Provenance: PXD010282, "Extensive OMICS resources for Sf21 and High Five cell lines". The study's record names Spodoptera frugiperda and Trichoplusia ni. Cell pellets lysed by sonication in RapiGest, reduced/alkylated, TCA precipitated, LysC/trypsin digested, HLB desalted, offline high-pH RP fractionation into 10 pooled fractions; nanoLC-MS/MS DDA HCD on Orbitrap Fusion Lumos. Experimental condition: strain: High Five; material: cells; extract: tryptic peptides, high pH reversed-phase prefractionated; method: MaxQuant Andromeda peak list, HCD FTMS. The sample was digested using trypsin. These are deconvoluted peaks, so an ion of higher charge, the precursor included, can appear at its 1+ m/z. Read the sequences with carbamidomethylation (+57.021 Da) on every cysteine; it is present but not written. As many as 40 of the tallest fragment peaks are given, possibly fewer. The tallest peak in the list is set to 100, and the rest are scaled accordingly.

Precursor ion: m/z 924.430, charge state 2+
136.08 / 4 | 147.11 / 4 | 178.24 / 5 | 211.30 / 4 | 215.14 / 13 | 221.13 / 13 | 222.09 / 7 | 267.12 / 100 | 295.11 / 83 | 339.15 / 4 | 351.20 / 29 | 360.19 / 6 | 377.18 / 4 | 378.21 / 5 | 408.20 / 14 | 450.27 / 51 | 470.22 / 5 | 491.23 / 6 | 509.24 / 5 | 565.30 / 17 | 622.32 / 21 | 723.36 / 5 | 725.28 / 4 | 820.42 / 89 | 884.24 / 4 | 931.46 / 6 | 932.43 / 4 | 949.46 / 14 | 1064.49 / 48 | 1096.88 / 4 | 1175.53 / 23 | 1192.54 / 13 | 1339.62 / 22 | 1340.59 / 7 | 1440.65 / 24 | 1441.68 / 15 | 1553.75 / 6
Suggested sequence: MYITFQDEPTGN[Deamidated]VGFK, very strong, 99%
Residues the ladder does not order: M1-Y2, G14-F15
Assigned peaks:
- y1, 147.11
- y3, 351.20
- y4, 450.27
- y5, 565.30
- y6, 622.32
- y7, 723.36
- y8, 820.42
- y9, 949.46
- y10, 1064.49
- y11, 1192.54
- y12, 1339.62
- y13, 1440.65
- y14, 1553.75
- b2, 295.11
- b3, 408.20
- b4, 509.24
- y9-H2O, 931.46
- y9-NH3, 932.43
- y11-NH3, 1175.53
- b4-H2O, 491.23
- a2, 267.12
- internal IT, 215.14
- internal YIT-H2O, 360.19
- internal TFQ, 377.18
- internal YIT, 378.21
- immonium Y, 136.08